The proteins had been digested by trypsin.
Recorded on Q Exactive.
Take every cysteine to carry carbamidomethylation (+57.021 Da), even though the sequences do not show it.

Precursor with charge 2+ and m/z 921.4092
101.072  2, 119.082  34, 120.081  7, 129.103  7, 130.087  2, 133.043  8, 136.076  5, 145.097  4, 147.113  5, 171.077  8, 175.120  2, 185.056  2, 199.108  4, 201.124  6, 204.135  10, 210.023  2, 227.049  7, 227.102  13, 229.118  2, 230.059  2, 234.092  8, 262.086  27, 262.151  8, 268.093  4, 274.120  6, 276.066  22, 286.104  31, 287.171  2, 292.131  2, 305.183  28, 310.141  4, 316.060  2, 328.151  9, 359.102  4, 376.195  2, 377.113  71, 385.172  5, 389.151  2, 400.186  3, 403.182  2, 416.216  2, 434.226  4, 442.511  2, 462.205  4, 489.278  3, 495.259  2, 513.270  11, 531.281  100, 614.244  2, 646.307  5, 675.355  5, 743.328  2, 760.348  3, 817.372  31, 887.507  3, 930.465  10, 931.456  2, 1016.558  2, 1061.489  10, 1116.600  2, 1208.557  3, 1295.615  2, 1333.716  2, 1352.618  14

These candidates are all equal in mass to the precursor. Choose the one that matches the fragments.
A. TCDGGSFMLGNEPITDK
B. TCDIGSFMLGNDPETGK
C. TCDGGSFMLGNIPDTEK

B, that is, TCDIGSFMLGNDPETGK.

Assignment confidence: 99%
Matched peaks: 120.081 -> imm(F), 129.103 -> y1-H2O, 130.087 -> y1-NH3, 133.043 -> imm(C(cam)), 147.113 -> y1, 199.108 -> internal PE-CO, 201.124 -> internal DI-CO, 204.135 -> y2, 227.102 -> internal PE, 229.118 -> internal DI, 234.092 -> a2, 262.086 -> b2, 274.120 -> internal GSF-H2O, 276.066 -> internal CD, 287.171 -> y3-H2O, 292.131 -> internal GSF, 305.183 -> y3, 310.141 -> internal PET-H2O, 328.151 -> internal PET, 359.102 -> b3-H2O, 377.113 -> b3, 385.172 -> internal PETG, 389.151 -> internal CDI, 400.186 -> y8-H2O++, 416.216 -> y4-H2O, 434.226 -> y4, 513.270 -> y5-H2O, 531.281 -> y5, 646.307 -> y6, 743.328 -> y7-NH3, 760.348 -> y7, 817.372 -> y8, 1061.489 -> y10, 1208.557 -> y11, 1352.618 -> y13